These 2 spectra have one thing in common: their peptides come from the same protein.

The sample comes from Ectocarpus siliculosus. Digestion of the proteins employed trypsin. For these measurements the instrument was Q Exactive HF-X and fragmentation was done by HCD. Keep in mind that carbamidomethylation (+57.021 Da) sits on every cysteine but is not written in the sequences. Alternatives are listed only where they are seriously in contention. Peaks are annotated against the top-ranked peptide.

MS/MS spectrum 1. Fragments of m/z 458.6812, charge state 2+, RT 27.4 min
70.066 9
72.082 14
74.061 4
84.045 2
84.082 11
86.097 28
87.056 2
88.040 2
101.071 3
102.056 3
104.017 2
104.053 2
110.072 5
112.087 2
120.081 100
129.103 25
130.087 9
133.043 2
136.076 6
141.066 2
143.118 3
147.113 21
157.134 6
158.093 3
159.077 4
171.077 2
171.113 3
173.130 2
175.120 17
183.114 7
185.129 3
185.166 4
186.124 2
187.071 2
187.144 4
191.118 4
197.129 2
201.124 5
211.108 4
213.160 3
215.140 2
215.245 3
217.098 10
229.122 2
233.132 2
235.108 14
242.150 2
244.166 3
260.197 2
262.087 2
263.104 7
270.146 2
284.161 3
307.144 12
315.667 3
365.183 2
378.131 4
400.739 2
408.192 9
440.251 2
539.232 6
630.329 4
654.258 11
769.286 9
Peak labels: 74.061 = Imm-T, 84.082 = Imm-K-NH3, 88.040 = Imm-D, 104.053 = Imm-M, 120.081 = Imm-F, 129.103 = y1-H2O, 130.087 = y1-NH3, 133.043 = Imm-C(cam), 147.113 = y1, 235.108 = a2, 262.087 = internal TC, 263.104 = b2, 307.144 = y2, 378.131 = b3, 408.192 = y3, 539.232 = y4, 654.258 = y5, 769.286 = y6
First choice: FDDMTCK - very high

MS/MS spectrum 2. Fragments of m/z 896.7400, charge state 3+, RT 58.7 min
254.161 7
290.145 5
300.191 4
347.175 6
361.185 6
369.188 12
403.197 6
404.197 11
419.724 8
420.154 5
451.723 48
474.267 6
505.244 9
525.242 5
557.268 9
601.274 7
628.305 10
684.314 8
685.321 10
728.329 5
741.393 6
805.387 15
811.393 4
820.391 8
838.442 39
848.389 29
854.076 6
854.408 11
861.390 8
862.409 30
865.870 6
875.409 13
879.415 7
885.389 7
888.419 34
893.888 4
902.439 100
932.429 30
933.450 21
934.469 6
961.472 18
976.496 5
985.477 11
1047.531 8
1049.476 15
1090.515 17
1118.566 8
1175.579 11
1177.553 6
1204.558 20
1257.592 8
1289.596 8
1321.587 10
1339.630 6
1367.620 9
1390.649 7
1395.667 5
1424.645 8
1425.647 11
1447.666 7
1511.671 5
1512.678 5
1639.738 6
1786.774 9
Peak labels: 290.145 = y2, 361.185 = y3, 403.197 = y7(2+), 419.724 = y8-CH4SO(2+), 420.154 = internal GSQM(ox), 451.723 = y8(2+), 474.267 = y4, 525.242 = y9(2+), 557.268 = b5, 628.305 = b6, 684.314 = b12(2+), 685.321 = b7, 741.393 = y7-CH4SO, 805.387 = y7, 820.391 = a8, 838.442 = y8-CH4SO, 848.389 = b8, 875.409 = parent-CH4SO(3+), 893.888 = b16(2+), 902.439 = y8, 961.472 = b9, 985.477 = y9-CH4SO, 1049.476 = y9, 1090.515 = b10, 1204.558 = b11, 1257.592 = y12-CH4SO, 1321.587 = y12, 1339.630 = a12, 1367.620 = b12, 1424.645 = b13, 1425.647 = b13 13C, 1511.671 = b14, 1512.678 = b14 13C, 1639.738 = b15, 1786.774 = b16
First choice: GRDEVAGYIENYGSQM(ox)PPSM(ox)LADR - very high

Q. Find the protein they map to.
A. Proteasome subunit alpha type (Esi_0078_0077, D8LT05).

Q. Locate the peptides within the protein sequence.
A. GRDEVAGYIENYGSQMPPSMLADR (92-115), FDDMTCK (183-189).

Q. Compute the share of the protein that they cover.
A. The peptides include 31 of the 255 residues of the protein (12%).